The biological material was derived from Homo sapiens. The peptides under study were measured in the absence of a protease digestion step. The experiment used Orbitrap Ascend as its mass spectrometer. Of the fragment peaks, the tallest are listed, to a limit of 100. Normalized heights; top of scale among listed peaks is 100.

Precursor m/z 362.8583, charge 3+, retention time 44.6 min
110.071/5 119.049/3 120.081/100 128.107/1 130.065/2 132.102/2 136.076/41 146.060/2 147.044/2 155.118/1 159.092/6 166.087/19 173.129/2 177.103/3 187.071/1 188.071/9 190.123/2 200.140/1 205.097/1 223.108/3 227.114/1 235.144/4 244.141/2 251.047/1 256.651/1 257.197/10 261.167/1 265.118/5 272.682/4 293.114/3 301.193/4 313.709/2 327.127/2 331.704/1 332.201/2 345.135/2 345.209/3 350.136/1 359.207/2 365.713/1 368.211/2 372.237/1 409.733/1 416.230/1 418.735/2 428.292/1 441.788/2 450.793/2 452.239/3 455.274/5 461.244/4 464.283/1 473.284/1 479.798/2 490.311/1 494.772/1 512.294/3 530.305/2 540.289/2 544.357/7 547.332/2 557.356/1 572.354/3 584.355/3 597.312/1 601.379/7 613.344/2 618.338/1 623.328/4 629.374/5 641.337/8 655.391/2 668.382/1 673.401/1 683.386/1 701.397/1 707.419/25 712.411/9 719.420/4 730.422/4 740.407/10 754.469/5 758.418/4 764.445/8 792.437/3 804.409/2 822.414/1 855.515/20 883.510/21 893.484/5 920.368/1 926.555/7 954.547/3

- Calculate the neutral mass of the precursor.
  Applying (m/z − 1.00728) × 3 yields 1085.553 Da.

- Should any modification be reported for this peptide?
  No, none.

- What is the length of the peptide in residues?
  Peptide length = 9 residues.

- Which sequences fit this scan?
  RSKTVYEGF (99%)

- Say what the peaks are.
  120.081 [immonium F], 136.076 [immonium Y], 166.087 [y1], 205.097 [y2-18], 223.108 [y2], 227.114 [b2-17], 244.141 [b2], 350.136 [int YEG], 359.207 [b6-18^2], 368.211 [b6^2], 372.237 [b3], 452.239 [b8-18^2], 455.274 [b4-18], 461.244 [b8^2], 473.284 [b4], 544.357 [a5], 572.354 [b5]

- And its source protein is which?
  E3 ubiquitin-protein ligase FANCL (FANCL, Q9NW38), residues 20 to 28.

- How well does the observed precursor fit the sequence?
  The computed m/z is 362.8575; the error is therefore +2.3 ppm.

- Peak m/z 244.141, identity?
  The ion at m/z 244.141 is b2, corresponding to the first 2 residues (RS), charge 1+.

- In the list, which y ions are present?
  y1 and y2.